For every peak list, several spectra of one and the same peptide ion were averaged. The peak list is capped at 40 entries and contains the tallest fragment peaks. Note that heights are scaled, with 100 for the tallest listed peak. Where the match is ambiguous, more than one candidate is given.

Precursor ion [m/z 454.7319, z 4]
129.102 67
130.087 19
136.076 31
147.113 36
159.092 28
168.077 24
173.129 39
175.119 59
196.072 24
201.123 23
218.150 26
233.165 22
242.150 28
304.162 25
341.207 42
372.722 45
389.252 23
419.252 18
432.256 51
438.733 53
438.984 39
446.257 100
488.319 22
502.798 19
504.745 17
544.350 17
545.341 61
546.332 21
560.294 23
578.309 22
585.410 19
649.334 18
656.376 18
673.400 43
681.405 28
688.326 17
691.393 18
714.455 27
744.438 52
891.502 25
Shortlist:
#1 M(+15.99)ERYESLFAQLKER	0.99
PTMs: oxidation on M1 | Molecular formula: C79H126N22O25S | Theoretical neutral mass: 1814.8985 Da | Protein match: Tryptophan synthase alpha chain (trpA, P0A877) | Position in protein: 1-14 | Protein's organism: Escherichia coli | Order not shown by the fragments: M1-S6
Matched peaks:
- 446.257: y7 2+
- 545.341: y4
- 175.119: y1
- 438.733: prec-CH4SO 4+
- 744.438: y6
- 432.256: y3
- 372.722: y6 2+
- 673.400: y5
- 173.129: internal SL-CO
- 438.984: prec-CH4SO 4+ M+1
- 136.076: Y immonium
- 242.150: internal QL
- 304.162: y2
- 891.502: y7
- 201.123: internal SL
- 502.798: y8 2+
- 656.376: y5-NH3

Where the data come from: Species: Escherichia coli. Dissociation method: HCD.